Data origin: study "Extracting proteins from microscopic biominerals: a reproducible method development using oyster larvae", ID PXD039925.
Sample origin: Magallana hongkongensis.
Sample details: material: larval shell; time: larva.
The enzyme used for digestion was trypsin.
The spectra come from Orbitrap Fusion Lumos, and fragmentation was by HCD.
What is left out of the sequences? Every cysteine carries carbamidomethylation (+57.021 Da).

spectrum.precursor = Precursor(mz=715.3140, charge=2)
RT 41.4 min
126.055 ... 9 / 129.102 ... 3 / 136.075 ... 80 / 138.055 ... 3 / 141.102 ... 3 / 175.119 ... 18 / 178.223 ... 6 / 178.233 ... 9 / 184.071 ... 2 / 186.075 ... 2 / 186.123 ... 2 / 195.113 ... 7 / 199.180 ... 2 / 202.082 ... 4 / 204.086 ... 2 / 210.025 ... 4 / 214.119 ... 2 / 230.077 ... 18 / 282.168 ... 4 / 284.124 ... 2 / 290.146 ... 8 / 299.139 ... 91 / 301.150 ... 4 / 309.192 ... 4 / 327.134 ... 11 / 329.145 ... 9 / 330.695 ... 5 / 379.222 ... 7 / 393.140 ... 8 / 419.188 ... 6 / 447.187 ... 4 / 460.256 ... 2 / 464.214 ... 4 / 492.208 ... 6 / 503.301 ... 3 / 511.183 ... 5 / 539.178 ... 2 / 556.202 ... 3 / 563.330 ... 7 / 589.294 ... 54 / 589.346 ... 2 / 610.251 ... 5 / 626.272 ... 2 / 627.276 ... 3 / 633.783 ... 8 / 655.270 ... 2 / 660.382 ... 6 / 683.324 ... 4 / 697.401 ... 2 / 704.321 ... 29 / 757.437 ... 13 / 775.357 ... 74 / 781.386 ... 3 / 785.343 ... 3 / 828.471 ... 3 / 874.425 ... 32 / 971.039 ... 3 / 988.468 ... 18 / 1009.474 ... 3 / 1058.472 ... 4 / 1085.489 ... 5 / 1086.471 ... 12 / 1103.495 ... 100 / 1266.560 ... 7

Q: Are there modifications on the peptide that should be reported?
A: Yes; deamidation on N3.

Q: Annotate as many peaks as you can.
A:
- y_10, 1103.495
- a_2, 299.139
- immonium Y, 136.075
- y_8, 874.425
- N(deam)N internal, 230.077
- y_9, 988.468
- y_1, 175.119
- y_10-NH3, 1086.471
- b_2, 327.134
- YN(deam)N internal, 393.140
- y_11 2+, 633.783
- y_2, 290.146
- y_11, 1266.560
- y_10-H2O, 1085.489
- N(deam)N-CO internal, 202.082
- b_4, 556.202
- b_4-NH3, 539.178

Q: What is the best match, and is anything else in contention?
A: YYN(deam)NIADGLDDR
Probability correct: 98%

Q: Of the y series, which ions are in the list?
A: y1, y2, y8, y9, y10 and y11.